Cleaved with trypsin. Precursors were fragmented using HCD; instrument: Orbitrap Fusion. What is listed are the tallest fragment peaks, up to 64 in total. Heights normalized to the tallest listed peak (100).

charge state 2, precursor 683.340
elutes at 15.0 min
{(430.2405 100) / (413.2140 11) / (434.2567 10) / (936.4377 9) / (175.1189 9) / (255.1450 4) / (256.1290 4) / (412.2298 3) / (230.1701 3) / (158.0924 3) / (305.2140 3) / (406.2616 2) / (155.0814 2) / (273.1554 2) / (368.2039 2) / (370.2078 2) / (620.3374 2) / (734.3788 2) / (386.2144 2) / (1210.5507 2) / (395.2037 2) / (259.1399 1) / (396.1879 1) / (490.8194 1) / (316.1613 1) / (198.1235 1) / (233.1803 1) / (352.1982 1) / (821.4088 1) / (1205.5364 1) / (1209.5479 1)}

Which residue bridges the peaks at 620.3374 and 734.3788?
The residue mass of asparagine (N) is 114.0429, which matches the gap of 114.0414.

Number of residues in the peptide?
A total of 9 residues.

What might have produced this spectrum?
[+304.2071]-EWNSDPGTR (confidence 99%)

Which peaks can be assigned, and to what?
internal-PG at 155.0814 | y1-17 at 158.0924 | y1 at 175.1189 | internal-PGT at 256.1290 | y2-17 at 259.1399 | whole tag at 305.2140 | y3-17 at 316.1613 | a1 at 406.2616 | y4-18 at 412.2298 | y4-17 at 413.2140 | y4 at 430.2405 | b1 at 434.2567 | b2 at 620.3374 | b3 at 734.3788 | b4 at 821.4088 | b5 at 936.4377

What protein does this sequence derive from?
Type II inositol 1,4,5-trisphosphate 5-phosphatase (Inpp5b, D4A2N2), residues 161 to 169.

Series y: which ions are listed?
y1 and y4.